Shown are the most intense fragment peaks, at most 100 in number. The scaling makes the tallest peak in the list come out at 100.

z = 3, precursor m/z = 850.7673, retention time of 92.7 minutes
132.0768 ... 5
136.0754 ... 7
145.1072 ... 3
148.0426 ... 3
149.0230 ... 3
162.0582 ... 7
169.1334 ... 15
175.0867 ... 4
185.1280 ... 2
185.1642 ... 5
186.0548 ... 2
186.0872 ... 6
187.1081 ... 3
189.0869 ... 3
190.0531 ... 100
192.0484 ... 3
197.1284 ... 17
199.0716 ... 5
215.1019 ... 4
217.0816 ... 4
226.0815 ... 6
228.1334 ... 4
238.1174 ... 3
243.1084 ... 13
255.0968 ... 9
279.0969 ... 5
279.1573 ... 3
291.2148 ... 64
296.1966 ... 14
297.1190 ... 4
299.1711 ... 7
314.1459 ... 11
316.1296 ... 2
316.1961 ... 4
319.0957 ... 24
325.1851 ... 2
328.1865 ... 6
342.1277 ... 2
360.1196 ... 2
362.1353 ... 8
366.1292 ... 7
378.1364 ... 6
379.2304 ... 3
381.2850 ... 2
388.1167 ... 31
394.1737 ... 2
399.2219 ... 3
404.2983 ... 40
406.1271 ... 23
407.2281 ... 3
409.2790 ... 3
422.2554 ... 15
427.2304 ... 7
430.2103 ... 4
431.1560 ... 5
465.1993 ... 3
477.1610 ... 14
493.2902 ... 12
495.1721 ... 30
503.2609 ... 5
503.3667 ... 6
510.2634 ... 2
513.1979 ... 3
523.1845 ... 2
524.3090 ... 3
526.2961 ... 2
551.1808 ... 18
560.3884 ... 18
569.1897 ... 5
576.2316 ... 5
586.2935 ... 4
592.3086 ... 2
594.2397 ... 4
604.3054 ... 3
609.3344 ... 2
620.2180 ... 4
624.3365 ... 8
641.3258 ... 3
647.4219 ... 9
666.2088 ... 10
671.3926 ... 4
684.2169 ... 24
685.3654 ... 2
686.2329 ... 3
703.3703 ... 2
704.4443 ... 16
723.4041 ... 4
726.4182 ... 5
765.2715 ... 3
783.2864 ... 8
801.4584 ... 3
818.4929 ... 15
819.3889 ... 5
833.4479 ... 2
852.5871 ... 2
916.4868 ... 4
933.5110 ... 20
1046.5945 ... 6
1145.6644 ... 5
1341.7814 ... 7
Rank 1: [+42.0106]-M[+15.9949]ESYDVIANQPVVIDNGSGVIK[+144.1021]
Confidence: almost certain, 99%
Mods: acetylation on the N-terminus, oxidation on M1 and an iTRAQ 4-plex tag on K22
Error: -0.2 ppm
Intensity explained: 77%
Bond coverage: 16 of 21
Observed mass: 2549.280 Da
Residues the ladder does not order: I7-Q10, P11-V12, D15-N16
Ion assignments: b1+ = 190.0531; y1+ = 291.2148; y2+ = 404.2983; b3-H2O+ = 388.1167; internal ESYD = 495.1721; b2+ = 319.0957; b5+ = 684.2169; b3+ = 406.1271; y8+ = 933.5110; y4+ = 560.3884; b4-H2O+ = 551.1808; internal PV = 197.1284; y6+ = 704.4443; internal PV-CO = 169.1334; internal PVV = 296.1966; internal NQ = 243.1084; internal ANQ = 314.1459; b5-H2O+ = 666.2088; y5+ = 647.4219; b2-CH4SO+ = 255.0968; b6+ = 783.2864; internal IANQ = 427.2304; a1+ = 162.0582; y12+ = 1341.7814; immonium Y = 136.0754; internal SYD = 366.1292; internal IAN = 299.1711; y9+ = 1046.5945; internal DVI = 328.1865; a3+ = 378.1364; y3+ = 503.3667; internal AN = 186.0872; b4+ = 569.1897; internal YD = 279.0969; y10+ = 1145.6644; internal ES-H2O = 199.0716; y13-H2O++ = 726.4182; internal ES = 217.0816; internal DV = 215.1019; y8-NH3+ = 916.4868; b5-CH4SO+ = 620.2180; y12++ = 671.3926; internal SYDV = 465.1993; b6-H2O+ = 765.2715; internal ES-CO = 189.0869; internal PVVI = 409.2790; y7-NH3+ = 801.4584; internal PVVID = 524.3090; internal DV-CO = 187.1081; internal DVIA = 399.2219; b3-CH4SO+ = 342.1277; internal QPV = 325.1851; internal IA = 185.1280

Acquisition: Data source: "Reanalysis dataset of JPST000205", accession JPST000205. The specimen is from Homo sapiens. Proteins were subjected to digestion with trypsin. Tandem mass spectra were obtained on LTQ Orbitrap Velos.